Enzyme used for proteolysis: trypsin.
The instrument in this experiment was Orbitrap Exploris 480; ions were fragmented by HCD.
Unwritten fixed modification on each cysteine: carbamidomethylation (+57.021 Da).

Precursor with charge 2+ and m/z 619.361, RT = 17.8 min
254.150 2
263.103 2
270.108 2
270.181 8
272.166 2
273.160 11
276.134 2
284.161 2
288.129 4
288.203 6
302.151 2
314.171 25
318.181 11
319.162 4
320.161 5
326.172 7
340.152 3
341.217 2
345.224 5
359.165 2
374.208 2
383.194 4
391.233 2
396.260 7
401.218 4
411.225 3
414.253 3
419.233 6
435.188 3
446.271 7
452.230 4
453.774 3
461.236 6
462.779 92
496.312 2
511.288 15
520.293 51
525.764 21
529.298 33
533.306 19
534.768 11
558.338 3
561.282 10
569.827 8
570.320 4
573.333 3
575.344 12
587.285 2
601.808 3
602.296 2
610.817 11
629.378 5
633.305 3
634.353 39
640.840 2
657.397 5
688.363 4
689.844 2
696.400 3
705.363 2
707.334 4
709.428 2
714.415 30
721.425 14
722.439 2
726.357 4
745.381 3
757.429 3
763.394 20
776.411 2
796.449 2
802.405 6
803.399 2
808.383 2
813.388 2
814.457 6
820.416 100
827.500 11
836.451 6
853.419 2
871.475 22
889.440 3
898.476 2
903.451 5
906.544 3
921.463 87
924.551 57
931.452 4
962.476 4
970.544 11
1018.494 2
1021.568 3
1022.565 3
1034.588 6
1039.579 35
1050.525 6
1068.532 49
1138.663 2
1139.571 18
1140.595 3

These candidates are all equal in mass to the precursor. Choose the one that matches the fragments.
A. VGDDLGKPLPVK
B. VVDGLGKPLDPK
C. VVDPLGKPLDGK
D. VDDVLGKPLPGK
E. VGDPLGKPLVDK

Answer: C (VVDPLGKPLDGK). Series b and y, matched ions: 2 for A, 7 for B, 15 for C, 3 for D and 2 for E.

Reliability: very high, 99%
Ion assignments: {"314.17": "b3", "319.16": "y3", "326.17": "int(DPL)", "383.19": "int(DPLG)", "396.26": "int(PLGK)", "411.23": "b4", "414.25": "y8 2+", "453.77": "y9-H2O 2+", "462.78": "y9 2+", "511.29": "y5-H2O", "520.29": "y10 2+", "529.30": "y5", "569.83": "y11 2+", "657.40": "y6", "696.40": "y7-H2O", "709.43": "b7", "714.42": "y7", "827.50": "y8", "906.54": "y9-H2O", "924.55": "y9", "1021.57": "y10-H2O", "1022.57": "y10-H2O iso1", "1034.59": "b10", "1039.58": "y10"}
Looks chimeric with: VAVVGGGAAGLAAAR, charge 2, m/z 620.36; its peaks: b3 270.18, y6 558.34, y7 629.38, y9 757.43, y10 814.46, y11 871.48, y12 970.54